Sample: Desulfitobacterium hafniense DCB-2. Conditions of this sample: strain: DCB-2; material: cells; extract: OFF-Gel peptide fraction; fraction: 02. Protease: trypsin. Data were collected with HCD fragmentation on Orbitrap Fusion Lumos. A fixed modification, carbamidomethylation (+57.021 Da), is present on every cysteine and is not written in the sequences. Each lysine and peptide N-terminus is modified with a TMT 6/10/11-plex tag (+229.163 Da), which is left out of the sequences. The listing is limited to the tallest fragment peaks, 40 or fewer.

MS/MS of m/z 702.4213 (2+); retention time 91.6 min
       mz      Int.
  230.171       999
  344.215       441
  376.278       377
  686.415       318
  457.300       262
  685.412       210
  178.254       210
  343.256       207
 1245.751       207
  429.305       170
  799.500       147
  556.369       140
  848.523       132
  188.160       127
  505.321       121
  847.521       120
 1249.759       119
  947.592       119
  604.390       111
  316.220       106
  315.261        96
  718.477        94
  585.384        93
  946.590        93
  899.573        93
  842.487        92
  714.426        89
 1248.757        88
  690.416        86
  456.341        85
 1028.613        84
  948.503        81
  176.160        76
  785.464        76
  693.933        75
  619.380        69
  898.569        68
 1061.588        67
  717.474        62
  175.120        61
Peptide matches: {"LIEEAGWK": 0.99}
Mods: only the fixed ones
Elemental formula: C60[13C]8H108N12[15N]2O17
Mass error: +3.9 ppm
Cleavages seen: 7 of 7
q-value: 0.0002
Interpreted peaks: 230.171: cleaved tag | 315.261: a1 | 343.256: b1 | 376.278: y1 | 456.341: b2 | 585.384: b3 | 619.380: y3 | 690.416: y4 | 714.426: b4 | 785.464: b5 | 842.487: b6 | 948.503: y6 | 1061.588: y7